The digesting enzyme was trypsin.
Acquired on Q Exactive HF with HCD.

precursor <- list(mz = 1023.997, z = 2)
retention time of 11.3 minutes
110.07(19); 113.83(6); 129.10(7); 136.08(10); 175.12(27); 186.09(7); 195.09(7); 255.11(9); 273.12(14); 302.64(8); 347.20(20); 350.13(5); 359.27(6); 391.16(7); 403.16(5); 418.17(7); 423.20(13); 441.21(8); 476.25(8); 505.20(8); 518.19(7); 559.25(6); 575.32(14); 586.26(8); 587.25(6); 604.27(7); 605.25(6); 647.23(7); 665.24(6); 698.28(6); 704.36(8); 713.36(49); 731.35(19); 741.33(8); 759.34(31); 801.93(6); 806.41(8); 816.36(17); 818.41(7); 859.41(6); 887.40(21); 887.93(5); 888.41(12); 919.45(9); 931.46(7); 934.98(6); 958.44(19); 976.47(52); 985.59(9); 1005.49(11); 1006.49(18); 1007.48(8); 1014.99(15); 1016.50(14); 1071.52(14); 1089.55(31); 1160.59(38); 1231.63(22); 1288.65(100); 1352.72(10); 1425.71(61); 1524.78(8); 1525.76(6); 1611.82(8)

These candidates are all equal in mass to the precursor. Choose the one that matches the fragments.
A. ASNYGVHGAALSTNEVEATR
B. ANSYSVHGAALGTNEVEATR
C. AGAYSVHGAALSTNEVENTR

ANSYSVHGAALGTNEVEATR, choice B.

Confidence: 0.99
What each peak is:
ion	m/z
immonium H	110.07
immonium Y	136.08
y1+	175.12
b2+	186.09
internal HG	195.09
b3-H2O+	255.11
b3+	273.12
y3+	347.20
b4-H2O+	418.17
y4+	476.25
b5-H2O+	505.20
y5+	575.32
b6-H2O+	604.27
b6-NH3+	605.25
y6+	704.36
y14++	713.36
a7+	731.35
b7-H2O+	741.33
b7+	759.34
y16++	806.41
b8+	816.36
y7+	818.41
a9+	859.41
b9+	887.40
y17++	887.93
y8+	919.45
y18++	931.46
b10+	958.44
y9+	976.47
prec-H2O++	1014.99
b11+	1071.52
y10+	1089.55
y11+	1160.59
y12+	1231.63
y13+	1288.65
y14+	1425.71
y15+	1524.78
y16+	1611.82